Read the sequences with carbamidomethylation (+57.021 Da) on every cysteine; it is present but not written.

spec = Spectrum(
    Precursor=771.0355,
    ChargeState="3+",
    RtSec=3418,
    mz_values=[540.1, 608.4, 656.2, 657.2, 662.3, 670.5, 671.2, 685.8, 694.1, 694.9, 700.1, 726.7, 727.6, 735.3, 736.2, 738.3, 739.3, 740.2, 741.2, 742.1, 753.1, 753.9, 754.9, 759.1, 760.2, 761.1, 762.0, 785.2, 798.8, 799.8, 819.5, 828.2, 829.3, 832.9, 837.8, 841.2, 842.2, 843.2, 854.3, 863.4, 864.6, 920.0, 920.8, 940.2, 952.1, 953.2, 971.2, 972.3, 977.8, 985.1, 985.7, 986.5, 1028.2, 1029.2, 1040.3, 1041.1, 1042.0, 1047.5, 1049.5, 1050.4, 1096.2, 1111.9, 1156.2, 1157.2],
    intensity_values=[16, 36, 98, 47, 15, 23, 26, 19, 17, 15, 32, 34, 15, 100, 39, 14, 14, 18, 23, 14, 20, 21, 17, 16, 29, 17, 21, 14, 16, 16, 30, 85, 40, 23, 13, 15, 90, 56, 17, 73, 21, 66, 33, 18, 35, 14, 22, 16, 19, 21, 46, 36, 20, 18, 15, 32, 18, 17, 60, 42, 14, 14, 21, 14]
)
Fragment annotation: 656.2 is y6, 842.2 is y8, 608.4 is y11++, 798.8 is y14++, 863.4 is y15++, 920.0 is y16++, 985.7 is y17++, 1049.5 is y18++, 700.1 is y18+++, 735.3 is b12++, 828.2 is b14++, 1047.5 is b18++, 657.2 is y6 M+1, 843.2 is y8 M+1
Candidate: VNQMIEDHEPFEGEPLLDAK
Confidence in the match: 0.99
Modifications: none
Formula: C101H155N25O35S
Error: +0.4 ppm
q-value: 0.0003
Order not shown by the fragments: V1-N2, D7-E9, P10-E12, G13-E14, P15-D18, A19-K20

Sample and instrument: Proteolysis was carried out with trypsin. Ions fragmented via CID. Fragment masses are of low resolution, good to about 0.5 m/z.